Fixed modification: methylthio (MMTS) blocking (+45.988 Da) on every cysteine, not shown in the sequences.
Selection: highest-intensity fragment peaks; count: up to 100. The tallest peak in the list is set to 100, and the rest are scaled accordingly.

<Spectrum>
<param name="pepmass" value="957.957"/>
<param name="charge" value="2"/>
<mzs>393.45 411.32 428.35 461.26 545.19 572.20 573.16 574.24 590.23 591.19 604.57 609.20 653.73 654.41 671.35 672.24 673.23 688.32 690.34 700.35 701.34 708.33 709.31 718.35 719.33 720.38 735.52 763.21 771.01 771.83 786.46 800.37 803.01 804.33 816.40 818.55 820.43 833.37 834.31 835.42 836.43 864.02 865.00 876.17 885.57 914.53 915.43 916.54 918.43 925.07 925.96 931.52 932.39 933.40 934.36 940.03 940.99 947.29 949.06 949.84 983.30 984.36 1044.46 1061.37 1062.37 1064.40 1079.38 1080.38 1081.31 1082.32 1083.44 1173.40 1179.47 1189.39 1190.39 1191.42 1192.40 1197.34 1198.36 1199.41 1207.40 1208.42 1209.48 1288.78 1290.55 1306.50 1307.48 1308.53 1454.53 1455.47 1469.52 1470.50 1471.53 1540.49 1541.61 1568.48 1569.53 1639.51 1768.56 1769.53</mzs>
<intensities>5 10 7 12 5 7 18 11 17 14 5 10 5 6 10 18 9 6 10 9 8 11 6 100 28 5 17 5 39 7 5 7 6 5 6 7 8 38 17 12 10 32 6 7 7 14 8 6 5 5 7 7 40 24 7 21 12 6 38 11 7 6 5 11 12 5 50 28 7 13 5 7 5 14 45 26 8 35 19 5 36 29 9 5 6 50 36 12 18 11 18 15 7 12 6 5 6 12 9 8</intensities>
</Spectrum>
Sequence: STGEAYVQFVDKENAEK
Estimated confidence: almost certain
Mods: none
Monoisotopic mass: 1913.9007 Da
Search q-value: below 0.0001
Protein's organism: Bemisia tabaci
Neutral mass: 1913.899 Da
Fragment matches: 461.26 is y4, 572.20 is y5-H2O, 573.16 is y5-NH3, 590.23 is y5, 609.20 is b6, 653.73 is y11 2+, 690.34 is b7-H2O, 700.35 is y6-H2O, 708.33 is b7, 709.31 is b7 13C, 718.35 is y6, 719.33 is y6 13C, 735.52 is y12 2+, 771.01 is y13 2+, 833.37 is y7, 834.31 is y7 13C, 864.02 is y15 2+, 914.53 is y16 2+, 932.39 is y8, 933.40 is y8 13C, 949.06 is p-H2O 2+, 983.30 is b9, 984.36 is b9 13C, 1061.37 is y9-H2O, 1062.37 is y9-NH3, 1064.40 is b10-H2O, 1079.38 is y9, 1080.38 is y9 13C, 1082.32 is b10, 1083.44 is b10 13C, 1179.47 is b11-H2O, 1189.39 is y10-H2O, 1190.39 is y10-NH3, 1191.42 is y10-NH3 13C, 1197.34 is b11, 1198.36 is b11 13C, 1207.40 is y10, 1208.42 is y10 13C, 1306.50 is y11, 1307.48 is y11 13C, 1454.53 is b13, 1455.47 is b13 13C, 1469.52 is y12, 1470.50 is y12 13C, 1540.49 is y13, 1541.61 is y13 13C, 1568.48 is b14, 1639.51 is b15, 1768.56 is b16, 1769.53 is b16 13C

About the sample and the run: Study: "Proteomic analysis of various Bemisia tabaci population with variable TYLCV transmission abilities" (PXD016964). The biological material was derived from Bemisia tabaci. Conditions of this sample: material: whole adult insects; medium: cotton seedlings. Digestion was done with trypsin. For these measurements the instrument was LTQ Orbitrap Velos. Fragment masses are of low resolution, good to about 0.5 m/z.